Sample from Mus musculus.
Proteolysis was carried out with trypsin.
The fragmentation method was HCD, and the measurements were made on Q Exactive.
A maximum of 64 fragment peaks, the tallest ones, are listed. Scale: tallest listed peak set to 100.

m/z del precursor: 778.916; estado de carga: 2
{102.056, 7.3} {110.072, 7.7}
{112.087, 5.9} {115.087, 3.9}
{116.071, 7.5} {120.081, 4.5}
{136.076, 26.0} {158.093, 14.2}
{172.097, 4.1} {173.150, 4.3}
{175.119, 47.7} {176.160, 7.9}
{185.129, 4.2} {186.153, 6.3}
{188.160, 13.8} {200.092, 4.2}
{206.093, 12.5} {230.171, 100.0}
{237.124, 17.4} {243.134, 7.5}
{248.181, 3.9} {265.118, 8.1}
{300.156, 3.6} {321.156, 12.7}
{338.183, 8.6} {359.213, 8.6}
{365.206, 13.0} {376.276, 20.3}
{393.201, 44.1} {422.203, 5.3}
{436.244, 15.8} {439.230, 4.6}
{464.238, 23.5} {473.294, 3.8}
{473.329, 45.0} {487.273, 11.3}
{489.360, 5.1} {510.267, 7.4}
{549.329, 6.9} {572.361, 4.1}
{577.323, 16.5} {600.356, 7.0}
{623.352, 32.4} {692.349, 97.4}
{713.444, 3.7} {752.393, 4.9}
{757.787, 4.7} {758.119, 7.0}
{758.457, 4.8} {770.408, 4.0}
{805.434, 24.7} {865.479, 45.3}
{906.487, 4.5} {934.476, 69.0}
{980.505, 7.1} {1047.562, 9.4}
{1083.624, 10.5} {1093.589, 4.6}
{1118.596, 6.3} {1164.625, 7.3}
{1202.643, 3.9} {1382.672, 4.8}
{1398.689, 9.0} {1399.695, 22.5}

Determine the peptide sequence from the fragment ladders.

Precursor neutral mass is 1555.817 Da (m/z 778.916, charge state 2+).

Starting from water plus a proton (19.018), the y series reads from the C-terminus:
y1 175.119: +156.101 = R
y2 338.183: +163.064 = Y
y3 439.230: +101.047 = T
y4 510.267: +71.037 = A
y5 623.352: +113.085 = L/I
y6 752.393: +129.041 = E
y7 865.479: +113.086 = L/I
y8 980.505: +115.026 = D
y9 1093.589: +113.084 = L/I
y10 1164.625: +71.036 = A
The gap from the last y ion to the whole peptide (MH+) is 392.20, which corresponds to M(+31.99) with the terminal +229.16

b series from the N-terminal end, starting value H+ (1.007):
b1 393.201: +392.194 = M(+31.99) with the terminal +229.16
b2 464.238: +71.037 = A
b3 577.323: +113.085 = L/I
b4 692.349: +115.026 = D
b5 805.434: +113.085 = L/I
b6 934.476: +129.042 = E
b7 1047.562: +113.086 = L/I
b8 1118.596: +71.034 = A
Difference between MH+ less water and the last b ion: 420.22 = an unread stretch

Matched peptide: [TMT6plex]-M[Dioxidation]ALDIEIATYR. Calculated mass: 1555.812 Da. The mass differences alone cannot distinguish L from I.

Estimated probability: 0.90
Peaks accounted for:
102.056: imm. E
112.087: imm. R-NH3
136.076: imm. Y
158.093: y1-NH3
175.119: y1
185.129: internal AL
230.171: tag ion
237.124: internal TY-CO
243.134: internal IE
265.118: internal TY
300.156: internal ALD
321.156: y2-NH3
338.183: y2
365.206: a1
393.201: b1
422.203: y3-NH3
436.244: a2
439.230: y3
464.238: b2
510.267: y4
549.329: a3
577.323: b3
623.352: y5
692.349: b4
752.393: y6
770.408: precursor-NH3++
805.434: b5
865.479: y7
906.487: a6
934.476: b6
980.505: y8
1047.562: b7
1093.589: y9
1118.596: b8
1164.625: y10